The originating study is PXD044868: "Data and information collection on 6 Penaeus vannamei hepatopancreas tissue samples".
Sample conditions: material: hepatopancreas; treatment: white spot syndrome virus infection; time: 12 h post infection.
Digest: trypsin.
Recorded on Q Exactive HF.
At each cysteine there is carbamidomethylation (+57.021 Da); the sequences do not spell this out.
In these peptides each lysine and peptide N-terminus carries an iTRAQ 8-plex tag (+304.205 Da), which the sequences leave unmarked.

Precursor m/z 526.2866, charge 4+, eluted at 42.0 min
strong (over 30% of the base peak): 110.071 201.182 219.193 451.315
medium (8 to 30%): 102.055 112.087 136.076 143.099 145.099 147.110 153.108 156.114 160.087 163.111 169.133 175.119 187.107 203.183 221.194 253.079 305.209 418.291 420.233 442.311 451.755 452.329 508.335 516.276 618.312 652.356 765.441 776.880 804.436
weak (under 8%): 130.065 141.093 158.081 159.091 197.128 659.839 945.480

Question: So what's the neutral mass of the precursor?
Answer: Taking the proton mass 1.00728 off the m/z and then multiplying by 4 gives 2101.117 Da.

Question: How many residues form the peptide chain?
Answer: It contains 13 residues.

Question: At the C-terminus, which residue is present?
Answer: K = lysine.

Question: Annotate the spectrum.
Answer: 102.055 E immonium | 110.071 H immonium | 305.209 tag ion | 451.315 y1 | 451.755 b5^2+ | 516.276 b6^2+ | 618.312 b8^2+ | 652.356 b3 | 659.839 b9-18^2+ | 765.441 b4 | 776.880 b11^2+

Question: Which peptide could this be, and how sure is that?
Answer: FAEIHEFGTTDVK
Est. probability: 99%

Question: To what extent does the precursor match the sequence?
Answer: From the calculated m/z, 526.2899, an error of -6.3 ppm follows.